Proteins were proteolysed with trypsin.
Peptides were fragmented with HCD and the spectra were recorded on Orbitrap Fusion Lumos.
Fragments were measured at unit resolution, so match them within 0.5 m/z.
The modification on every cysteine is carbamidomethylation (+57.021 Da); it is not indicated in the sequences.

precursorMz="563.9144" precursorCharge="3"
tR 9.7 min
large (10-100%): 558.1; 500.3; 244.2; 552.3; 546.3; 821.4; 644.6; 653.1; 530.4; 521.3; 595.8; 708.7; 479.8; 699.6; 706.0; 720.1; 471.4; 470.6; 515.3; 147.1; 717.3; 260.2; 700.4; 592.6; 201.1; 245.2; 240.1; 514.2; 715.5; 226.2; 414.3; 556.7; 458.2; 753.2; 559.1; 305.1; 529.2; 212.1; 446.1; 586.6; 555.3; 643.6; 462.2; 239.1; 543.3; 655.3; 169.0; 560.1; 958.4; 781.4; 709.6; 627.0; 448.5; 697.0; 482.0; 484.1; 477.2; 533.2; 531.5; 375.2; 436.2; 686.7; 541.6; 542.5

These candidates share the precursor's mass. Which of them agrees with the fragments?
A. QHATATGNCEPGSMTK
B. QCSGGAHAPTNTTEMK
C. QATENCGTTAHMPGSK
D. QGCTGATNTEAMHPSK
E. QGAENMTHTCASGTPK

E, peptide QGAENMTHTCASGTPK.

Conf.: 99%
What each peak is:
147.1	y(1)
169.0	b(2)-NH3
239.1	b(3)-H2O
240.1	b(3)-NH3
244.2	y(2)
479.8	y(9) 2+
500.3	b(5)
521.3	y(15) 3+ or y(10)-H2O 2+
530.4	y(10) 2+
556.7	b(10)-H2O 2+
558.1	precursor-H2O 3+
595.8	y(11) 2+
644.6	b(12) 2+
653.1	y(12) 2+
717.3	y(13) 2+
753.2	y(14) 2+
781.4	y(15) 2+
821.4	y(8)
958.4	y(9)